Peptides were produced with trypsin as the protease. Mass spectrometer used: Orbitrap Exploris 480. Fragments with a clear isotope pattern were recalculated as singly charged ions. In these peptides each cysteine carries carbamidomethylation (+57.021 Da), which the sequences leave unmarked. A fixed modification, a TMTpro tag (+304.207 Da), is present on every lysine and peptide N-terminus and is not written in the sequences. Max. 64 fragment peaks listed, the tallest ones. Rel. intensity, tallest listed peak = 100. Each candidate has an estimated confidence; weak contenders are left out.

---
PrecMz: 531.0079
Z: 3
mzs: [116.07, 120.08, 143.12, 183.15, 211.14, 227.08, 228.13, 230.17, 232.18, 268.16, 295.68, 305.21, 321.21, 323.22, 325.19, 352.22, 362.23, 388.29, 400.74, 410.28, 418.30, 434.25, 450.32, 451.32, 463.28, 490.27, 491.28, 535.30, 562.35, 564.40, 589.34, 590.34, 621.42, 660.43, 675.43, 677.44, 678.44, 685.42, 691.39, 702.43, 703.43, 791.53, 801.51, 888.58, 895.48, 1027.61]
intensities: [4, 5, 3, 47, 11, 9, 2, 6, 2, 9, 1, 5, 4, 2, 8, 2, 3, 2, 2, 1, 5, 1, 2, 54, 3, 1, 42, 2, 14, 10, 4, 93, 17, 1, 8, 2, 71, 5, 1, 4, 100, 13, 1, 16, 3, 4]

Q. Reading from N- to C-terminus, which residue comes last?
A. K = lysine.

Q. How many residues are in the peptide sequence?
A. Number of residues: 10.

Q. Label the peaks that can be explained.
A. b4 (703.43), b3 (590.34), y4 (678.44), y1 (451.32), internal-LP-CO (183.15), b2 (491.28), y3 (621.42), y6 (888.58), a3 (562.35), y5 (791.53), internal-LP (211.14), y2 (564.40), internal-PIG (268.16), a4 (675.43), internal-PIGG (325.19), b4-H2O (685.42), cleaved tag (305.21), b8 (1027.61), a2 (463.28), b1 (362.23), internal-IGG (228.13), y4-H2O (660.43)

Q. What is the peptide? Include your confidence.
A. GEVLPIGGLK (99%)

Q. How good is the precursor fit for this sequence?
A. Calculation gives m/z 531.0073, hence an error of +1.1 ppm.

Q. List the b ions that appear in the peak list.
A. b1, b2, b3, b4 and b8.

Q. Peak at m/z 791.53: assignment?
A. Peak m/z 791.53 -> y5: the last 5 residues (IGGLK), charge 1+.

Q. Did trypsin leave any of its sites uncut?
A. It has none.